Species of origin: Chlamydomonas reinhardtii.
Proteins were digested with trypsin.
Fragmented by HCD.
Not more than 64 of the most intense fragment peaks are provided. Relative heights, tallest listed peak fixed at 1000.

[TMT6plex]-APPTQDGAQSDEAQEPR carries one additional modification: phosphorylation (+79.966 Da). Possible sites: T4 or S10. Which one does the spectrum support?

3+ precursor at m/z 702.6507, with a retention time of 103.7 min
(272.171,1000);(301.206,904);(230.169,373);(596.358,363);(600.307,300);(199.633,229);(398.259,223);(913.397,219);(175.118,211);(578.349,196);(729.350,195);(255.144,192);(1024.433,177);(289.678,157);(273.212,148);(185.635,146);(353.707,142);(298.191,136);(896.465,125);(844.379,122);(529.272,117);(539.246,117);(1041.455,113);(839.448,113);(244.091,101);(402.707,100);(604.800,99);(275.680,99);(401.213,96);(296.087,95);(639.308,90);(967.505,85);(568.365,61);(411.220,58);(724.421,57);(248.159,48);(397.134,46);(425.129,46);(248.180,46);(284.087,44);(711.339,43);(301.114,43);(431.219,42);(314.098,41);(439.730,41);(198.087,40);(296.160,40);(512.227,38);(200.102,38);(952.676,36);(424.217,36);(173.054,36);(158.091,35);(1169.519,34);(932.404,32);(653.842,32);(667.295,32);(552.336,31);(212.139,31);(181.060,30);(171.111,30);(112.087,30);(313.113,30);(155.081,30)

S10 carries the modification: [TMT6plex]-APPTQDGAQS[Phospho]DEAQEPR. A fit to b4 at 596.358, b6 at 839.448 and b7 at 896.465 is obtained with S10 and not with T4.

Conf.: 0.99
Peak identities: 175.118 = y1 | 272.171 = y2 | 401.213 = y3 | 529.272 = y4 | 600.307 = y5 | 729.350 = y6 | 844.379 = y7 | 301.206 = b1 | 398.259 = b2 | 596.358 = b4 | 724.421 = b5 | 839.448 = b6 | 896.465 = b7 | 967.505 = b8 | 158.091 = y1-NH3 | 255.144 = y2-NH3 | 711.339 = y6-H2O | 913.397 = y8-H3PO4 | 1041.455 = y9-H3PO4 | 1169.519 = y11-H3PO4 | 578.349 = b4-H2O | 273.212 = a1 | 568.365 = a4 | 173.054 = internal DG | 200.102 = internal AQ | 244.091 = internal QD | 296.160 = internal PPT | 301.114 = internal QDG | 424.217 = internal PPTQ | 539.246 = internal PPTQD | 112.087 = R-NH3 immonium | 230.169 = whole tag